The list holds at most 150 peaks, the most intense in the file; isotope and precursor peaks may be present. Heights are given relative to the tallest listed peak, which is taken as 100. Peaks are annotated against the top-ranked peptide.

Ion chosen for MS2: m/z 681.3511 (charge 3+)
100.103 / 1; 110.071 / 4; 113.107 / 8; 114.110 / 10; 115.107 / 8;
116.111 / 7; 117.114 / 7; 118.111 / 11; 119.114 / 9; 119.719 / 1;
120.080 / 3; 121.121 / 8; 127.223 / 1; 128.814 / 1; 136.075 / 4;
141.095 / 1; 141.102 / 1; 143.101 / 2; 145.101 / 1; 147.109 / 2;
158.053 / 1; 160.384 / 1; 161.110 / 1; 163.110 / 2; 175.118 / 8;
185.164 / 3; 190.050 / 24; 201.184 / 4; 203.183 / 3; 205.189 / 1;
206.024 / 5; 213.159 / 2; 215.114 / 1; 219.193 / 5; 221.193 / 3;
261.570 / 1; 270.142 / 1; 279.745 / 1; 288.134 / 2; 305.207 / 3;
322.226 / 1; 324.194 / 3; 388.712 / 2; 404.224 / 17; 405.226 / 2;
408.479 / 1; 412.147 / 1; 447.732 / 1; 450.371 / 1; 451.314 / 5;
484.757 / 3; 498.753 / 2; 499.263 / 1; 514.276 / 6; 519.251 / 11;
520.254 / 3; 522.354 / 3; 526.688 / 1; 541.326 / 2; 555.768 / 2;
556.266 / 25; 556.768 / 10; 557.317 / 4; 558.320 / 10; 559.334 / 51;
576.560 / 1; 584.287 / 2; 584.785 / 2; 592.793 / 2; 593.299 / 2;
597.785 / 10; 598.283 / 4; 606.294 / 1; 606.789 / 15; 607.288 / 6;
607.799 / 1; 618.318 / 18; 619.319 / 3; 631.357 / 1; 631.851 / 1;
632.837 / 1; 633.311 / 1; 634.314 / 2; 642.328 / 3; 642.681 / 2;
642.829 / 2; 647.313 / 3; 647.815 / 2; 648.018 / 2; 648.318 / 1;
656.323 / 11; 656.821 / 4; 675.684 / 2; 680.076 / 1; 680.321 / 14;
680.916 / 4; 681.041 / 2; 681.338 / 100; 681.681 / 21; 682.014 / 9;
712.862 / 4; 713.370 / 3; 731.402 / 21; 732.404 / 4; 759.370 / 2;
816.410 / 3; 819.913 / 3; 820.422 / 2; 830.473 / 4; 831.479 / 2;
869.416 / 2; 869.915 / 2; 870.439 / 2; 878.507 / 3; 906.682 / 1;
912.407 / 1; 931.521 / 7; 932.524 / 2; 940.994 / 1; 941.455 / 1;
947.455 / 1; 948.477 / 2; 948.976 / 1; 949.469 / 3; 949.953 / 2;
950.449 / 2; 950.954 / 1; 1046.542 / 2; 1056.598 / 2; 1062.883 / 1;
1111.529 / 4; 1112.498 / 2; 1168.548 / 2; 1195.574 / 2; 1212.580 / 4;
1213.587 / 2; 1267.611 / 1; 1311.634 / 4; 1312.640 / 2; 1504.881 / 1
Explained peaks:
m/z 175.118: y1 +R
m/z 404.224: y4 +TAG
m/z 519.251: y5 +D
m/z 618.318: y6 +V
m/z 731.402: y7 +I
m/z 830.473: y8 +V
m/z 931.521: y9 +T
m/z 1046.542: y10 +D
m/z 324.194: b3++ +[+304.2054]-ARD
m/z 388.712: b4++ +E
m/z 498.753: b6++ +GY
m/z 1111.529: b7 +D
m/z 556.266: b7++
m/z 1212.580: b8 +T
m/z 606.789: b8++
m/z 1311.634: b9 +V
m/z 656.323: b9++
m/z 712.862: b10++ +I
m/z 819.913: b12++ +VD
m/z 870.439: b13++ +T
m/z 215.114: y2-NH3
m/z 816.410: b5-NH3
m/z 597.785: b8-H2O++
m/z 647.313: b9-H2O++
m/z 675.684: precursor-NH3+++
m/z 185.164: int VI-CO
m/z 213.159: int VI
m/z 136.075: Y immonium
m/z 113.107: reporter ion
m/z 114.110: reporter ion
m/z 115.107: reporter ion
m/z 116.111: reporter ion
m/z 117.114: reporter ion
m/z 118.111: reporter ion
m/z 119.114: reporter ion
m/z 121.121: reporter ion
m/z 405.226: y4 isotope
m/z 520.254: y5 isotope
m/z 556.768: b7++ isotope
m/z 598.283: b8-H2O++ isotope
m/z 607.288: b8++ isotope
m/z 619.319: y6 isotope
m/z 647.815: b9-H2O++ isotope
m/z 648.318: b9-H2O++ 2nd isotope
m/z 656.821: b9++ isotope
m/z 713.370: b10++ isotope
m/z 732.404: y7 isotope
m/z 820.422: b12++ isotope
m/z 831.479: y8 isotope
m/z 932.524: y9 isotope
m/z 1213.587: b8 isotope
m/z 1312.640: b9 isotope
Ranked matches:
1) [+304.2054]-ARDEGYDTVIVDTAGR	very high
Modifications: an iTRAQ 8-plex tag on the N-terminus
Chemical formula: C79[13C]7H140N25[15N]O31
Precursor mass error: -3.3 ppm
Intensity explained: 45%
Cleavages seen: 11 of 15
Organism: Phaeodactylum tricornutum
Measured neutral mass: 2041.031 Da

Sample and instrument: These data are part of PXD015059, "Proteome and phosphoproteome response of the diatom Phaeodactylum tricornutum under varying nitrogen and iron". The sample was sourced from Phaeodactylum tricornutum. Sample conditions: material: cells. The peptides come from proteins digested with trypsin. Source instrument: LTQ Orbitrap Velos.